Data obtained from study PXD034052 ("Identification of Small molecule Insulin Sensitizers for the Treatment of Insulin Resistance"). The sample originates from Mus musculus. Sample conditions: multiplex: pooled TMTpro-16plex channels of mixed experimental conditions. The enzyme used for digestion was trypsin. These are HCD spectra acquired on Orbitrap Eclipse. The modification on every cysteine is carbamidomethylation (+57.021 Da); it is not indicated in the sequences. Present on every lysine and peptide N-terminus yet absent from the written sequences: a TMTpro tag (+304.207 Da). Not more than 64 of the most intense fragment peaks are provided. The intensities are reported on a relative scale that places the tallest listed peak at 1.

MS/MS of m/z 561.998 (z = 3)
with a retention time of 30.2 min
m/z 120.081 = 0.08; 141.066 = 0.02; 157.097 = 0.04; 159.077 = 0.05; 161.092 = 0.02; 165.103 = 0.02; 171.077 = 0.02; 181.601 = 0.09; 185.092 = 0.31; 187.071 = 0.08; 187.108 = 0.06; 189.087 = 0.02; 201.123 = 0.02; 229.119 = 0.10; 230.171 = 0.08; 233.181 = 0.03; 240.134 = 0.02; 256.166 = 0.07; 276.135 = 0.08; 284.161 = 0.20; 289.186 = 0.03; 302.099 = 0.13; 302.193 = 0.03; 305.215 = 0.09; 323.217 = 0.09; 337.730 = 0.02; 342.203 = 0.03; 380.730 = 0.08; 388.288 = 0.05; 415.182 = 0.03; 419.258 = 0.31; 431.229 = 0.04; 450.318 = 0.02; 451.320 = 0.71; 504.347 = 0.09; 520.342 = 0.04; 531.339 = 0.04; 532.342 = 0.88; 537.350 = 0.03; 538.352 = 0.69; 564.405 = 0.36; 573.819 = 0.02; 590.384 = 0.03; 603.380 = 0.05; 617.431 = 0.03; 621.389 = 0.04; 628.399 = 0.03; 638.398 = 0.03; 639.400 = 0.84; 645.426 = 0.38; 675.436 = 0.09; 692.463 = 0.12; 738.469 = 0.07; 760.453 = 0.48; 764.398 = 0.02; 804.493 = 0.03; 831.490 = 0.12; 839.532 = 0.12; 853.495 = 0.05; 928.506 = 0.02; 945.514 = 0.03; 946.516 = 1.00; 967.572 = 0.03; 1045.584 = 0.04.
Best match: NLLDADVTSK
Assignment confidence: firm, 99%
Bonds covered: 9 of 9
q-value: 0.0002
From protein: Copine-3 (Cpne3, Q8BT60)
Measured neutral mass: 1682.972 Da
Cleavage: one end was not made by the enzyme
Annotation:
m/z 120.081 = 0.08 = unknown; 141.066 = 0.02 = unknown; 157.097 = 0.04 = unknown; 159.077 = 0.05 = int DA-CO; 161.092 = 0.02 = int TS-CO; 165.103 = 0.02 = unknown; 171.077 = 0.02 = int TS-H2O; 181.601 = 0.09 = unknown; 185.092 = 0.31 = unknown; 187.071 = 0.08 = int DA; 187.108 = 0.06 = unknown; 189.087 = 0.02 = int TS; 201.123 = 0.02 = int VT; 229.119 = 0.10 = int LD; 230.171 = 0.08 = unknown; 233.181 = 0.03 = unknown; 240.134 = 0.02 = unknown; 256.166 = 0.07 = unknown; 276.135 = 0.08 = unknown; 284.161 = 0.20 = unknown; 289.186 = 0.03 = unknown; 302.099 = 0.13 = int DAD; 302.193 = 0.03 = unknown; 305.215 = 0.09 = whole tag; 323.217 = 0.09 = unknown; 337.730 = 0.02 = unknown; 342.203 = 0.03 = int LLD; 380.730 = 0.08 = unknown; 388.288 = 0.05 = unknown; 415.182 = 0.03 = int LDAD; 419.258 = 0.31 = b1; 431.229 = 0.04 = unknown; 450.318 = 0.02 = unknown; 451.320 = 0.71 = y1; 504.347 = 0.09 = a2; 520.342 = 0.04 = y2-H2O; 531.339 = 0.04 = unknown; 532.342 = 0.88 = b2; 537.350 = 0.03 = unknown; 538.352 = 0.69 = y2; 564.405 = 0.36 = unknown; 573.819 = 0.02 = unknown; 590.384 = 0.03 = unknown; 603.380 = 0.05 = unknown; 617.431 = 0.03 = a3; 621.389 = 0.04 = y3-H2O; 628.399 = 0.03 = b3-NH3; 638.398 = 0.03 = unknown; 639.400 = 0.84 = y3; 645.426 = 0.38 = b3; 675.436 = 0.09 = unknown; 692.463 = 0.12 = unknown; 738.469 = 0.07 = y4; 760.453 = 0.48 = b4; 764.398 = 0.02 = unknown; 804.493 = 0.03 = unknown; 831.490 = 0.12 = b5; 839.532 = 0.12 = unknown; 853.495 = 0.05 = y5; 928.506 = 0.02 = b6-H2O; 945.514 = 0.03 = unknown; 946.516 = 1.00 = b6; 967.572 = 0.03 = unknown; 1045.584 = 0.04 = b7.